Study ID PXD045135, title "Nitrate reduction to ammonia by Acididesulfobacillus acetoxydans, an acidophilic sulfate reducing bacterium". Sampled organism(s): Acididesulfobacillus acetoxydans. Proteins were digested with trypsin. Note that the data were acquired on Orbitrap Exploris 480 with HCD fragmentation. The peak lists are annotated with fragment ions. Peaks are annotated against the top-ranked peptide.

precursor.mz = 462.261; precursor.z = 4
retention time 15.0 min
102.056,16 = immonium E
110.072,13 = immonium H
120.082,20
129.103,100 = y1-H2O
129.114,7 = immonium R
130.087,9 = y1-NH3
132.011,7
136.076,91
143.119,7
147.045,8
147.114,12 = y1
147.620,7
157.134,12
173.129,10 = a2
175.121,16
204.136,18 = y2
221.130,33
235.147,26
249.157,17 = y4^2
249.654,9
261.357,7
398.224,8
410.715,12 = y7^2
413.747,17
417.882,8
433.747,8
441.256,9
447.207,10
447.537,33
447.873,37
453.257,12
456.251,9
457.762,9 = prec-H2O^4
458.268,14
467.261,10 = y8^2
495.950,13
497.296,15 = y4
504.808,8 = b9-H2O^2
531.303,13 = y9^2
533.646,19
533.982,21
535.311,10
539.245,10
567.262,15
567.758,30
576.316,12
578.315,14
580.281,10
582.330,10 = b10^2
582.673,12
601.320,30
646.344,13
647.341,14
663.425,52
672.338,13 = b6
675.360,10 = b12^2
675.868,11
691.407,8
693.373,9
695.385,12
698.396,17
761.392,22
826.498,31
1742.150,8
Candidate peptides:
1) SLREDALKLHADHRGK (confidence 90%)
Modifications: none | Theoretical neutral mass: 1844.9969 Da | Share of listed intensity explained: 27% | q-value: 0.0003 | Precursor neutral mass: 1845.015 Da | Order not shown by the fragments: S1-A6, A11-D12, H13-R14